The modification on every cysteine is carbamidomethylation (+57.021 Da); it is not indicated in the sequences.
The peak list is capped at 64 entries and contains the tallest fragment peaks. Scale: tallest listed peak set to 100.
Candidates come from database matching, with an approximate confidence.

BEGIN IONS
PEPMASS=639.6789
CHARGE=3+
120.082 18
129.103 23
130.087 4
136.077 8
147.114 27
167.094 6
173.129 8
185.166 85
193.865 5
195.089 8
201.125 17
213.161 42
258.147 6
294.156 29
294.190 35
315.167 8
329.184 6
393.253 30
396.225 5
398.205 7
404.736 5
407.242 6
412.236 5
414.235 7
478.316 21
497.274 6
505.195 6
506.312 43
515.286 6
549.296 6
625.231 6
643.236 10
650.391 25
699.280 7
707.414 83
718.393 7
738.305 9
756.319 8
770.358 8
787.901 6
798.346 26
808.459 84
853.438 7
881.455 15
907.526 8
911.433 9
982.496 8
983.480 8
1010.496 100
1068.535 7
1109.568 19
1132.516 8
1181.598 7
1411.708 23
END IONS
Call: VLVGHPDYEVTGGSIVFK
Match confidence: 0.99
PTMs: none | Calculated mass: 1916.0044 Da | Mass error: +5.5 ppm | Bonds covered: 11 of 17 | Neutral mass: 1916.015 Da | Residues whose order the peaks leave open: V1-L2, V3-H5, P6-D7, G13-S14, V16-F17
Explained peaks:
mz,ion
120.082,imm. F
129.103,y1-H2O
130.087,y1-NH3
136.077,imm. Y
147.114,y1
167.094,int GH-CO
173.129,int VT-CO
185.166,a2
195.089,int GH
201.125,int VT
213.161,b2
258.147,int VTG
294.156,int VGH
315.167,int VTGG
393.253,y3
396.225,y8-NH3++
404.736,y8++
407.242,int LVGH
478.316,a5
505.195,int PDYE
506.312,b5
650.391,y6
707.414,y7
718.393,b7
808.459,y8
881.455,b8
907.526,y9
1010.496,b9
1109.568,b10
1411.708,b14

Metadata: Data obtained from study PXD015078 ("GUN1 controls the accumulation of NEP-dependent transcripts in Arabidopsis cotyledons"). Organism: Arabidopsis thaliana. Recorded for this sample: strain: Col-0; genotype: wild type; material: seedlings (cotyledons); treatment: none (no lincomycin); time: 6 days after sowing; extract: soluble protein fraction. The peptides result from digestion with trypsin. The mass spectrometer used for acquisition was Q Exactive.